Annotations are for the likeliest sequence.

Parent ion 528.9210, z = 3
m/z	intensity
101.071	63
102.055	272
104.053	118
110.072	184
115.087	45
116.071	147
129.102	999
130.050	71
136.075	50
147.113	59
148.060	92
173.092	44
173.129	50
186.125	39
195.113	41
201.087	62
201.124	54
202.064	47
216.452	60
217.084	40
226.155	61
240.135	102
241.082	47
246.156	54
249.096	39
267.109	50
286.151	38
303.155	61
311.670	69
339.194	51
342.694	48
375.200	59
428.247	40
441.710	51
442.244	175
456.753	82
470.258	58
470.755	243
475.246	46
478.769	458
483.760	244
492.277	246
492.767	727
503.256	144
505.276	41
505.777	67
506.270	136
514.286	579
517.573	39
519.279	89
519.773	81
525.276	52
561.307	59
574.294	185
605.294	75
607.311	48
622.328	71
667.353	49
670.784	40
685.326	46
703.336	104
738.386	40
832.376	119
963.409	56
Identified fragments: 246.156 is y2 | 375.200 is y3 | 503.256 is y4 | 574.294 is y5 | 703.336 is y6 | 832.376 is y7 | 963.409 is y8 | 622.328 is b5 | 311.670 is b5(2+) | 441.710 is b7(2+) | 685.326 is y6-H2O | 670.784 is y11-NH3(2+) | 605.294 is b5-NH3 | 303.155 is b5-NH3(2+) | 101.071 is Imm-Q | 102.055 is Imm-E | 104.053 is Imm-M | 110.072 is Imm-H
Possible sequences: {"KVQHEMEEAQERA": "confident, 99%"}
Modifications: none
Calculated mass: 1583.7362 Da
Bond coverage: 7 of 12
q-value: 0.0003
Observed mass: 1583.741 Da
Order not fixed by the main ion series: K1-E5, R12-A13

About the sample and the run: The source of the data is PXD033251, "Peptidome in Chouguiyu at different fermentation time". Sample origin: Siniperca chuatsi. The study profiles the peptidome of Chouguiyu, a traditional fermented mandarin fish, after 0, 4 and 8 days of fermentation, with three samples per time point. It aims to identify ACE inhibitory peptides, their precursor proteins, and the microbes whose proteases may form them. Conditions of this sample: material: fermented fish (Chouguiyu); treatment: spontaneous fermentation; time: 8 days fermentation; extract: peptide extract (0.01 M HCl, ethanol deproteinised). Keep in mind that nobody digested this sample with a protease before measuring it. Spectra were recorded on Q Exactive HF using HCD fragmentation.